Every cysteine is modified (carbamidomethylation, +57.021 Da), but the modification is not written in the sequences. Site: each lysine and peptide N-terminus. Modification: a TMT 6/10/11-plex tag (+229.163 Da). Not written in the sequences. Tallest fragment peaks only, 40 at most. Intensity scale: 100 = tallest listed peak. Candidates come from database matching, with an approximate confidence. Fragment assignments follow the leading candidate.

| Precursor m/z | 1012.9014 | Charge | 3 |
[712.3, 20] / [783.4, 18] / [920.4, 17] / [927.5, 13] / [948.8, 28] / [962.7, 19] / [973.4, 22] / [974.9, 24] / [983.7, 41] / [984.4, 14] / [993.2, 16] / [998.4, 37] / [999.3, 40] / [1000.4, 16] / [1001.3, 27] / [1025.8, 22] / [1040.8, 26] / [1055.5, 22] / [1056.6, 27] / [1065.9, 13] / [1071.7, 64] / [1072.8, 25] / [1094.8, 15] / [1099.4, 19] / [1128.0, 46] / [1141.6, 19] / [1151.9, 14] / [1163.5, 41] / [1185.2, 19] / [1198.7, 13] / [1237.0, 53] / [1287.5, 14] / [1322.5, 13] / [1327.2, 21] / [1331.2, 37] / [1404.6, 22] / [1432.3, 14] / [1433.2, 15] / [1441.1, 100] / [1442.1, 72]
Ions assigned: y8 at 1071.7, y14 2+ at 920.4, y15 2+ +G at 948.8, y16 2+ +T at 999.3, y18 2+ +SI at 1099.4, y19 2+ +G at 1128.0, y20 2+ +A at 1163.5, y21 2+ +F at 1237.0, y22 2+ +T at 1287.5, b4 at 712.3, b5 +A at 783.4, b7 +GS at 927.5, b8 +I at 1040.8, b9 +T at 1141.6, b10 +G at 1198.7, b16 2+ at 983.7, y23 2+ or b23 2+ at 1331.2, y8 M+1 at 1072.8
Rank 1: FSTFAGSITGPLYTHRPPITISSK, 99%
Modified residues: only the fixed ones
Molecular formula: C135[13C]8H224N32[15N]2O38
Precursor error: -0.9 ppm
Explained intensity: 49%
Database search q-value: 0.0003
Source protein: Neurofilament medium polypeptide (NEFM, P07197)
Protein's organism: Homo sapiens

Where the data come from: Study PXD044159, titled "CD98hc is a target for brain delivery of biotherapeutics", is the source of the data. Organism of origin: Homo sapiens. Enzymatic digestion was performed using trypsin. Spectra were recorded on Orbitrap Fusion using CID fragmentation. Fragment m/z values are accurate only to about 0.5.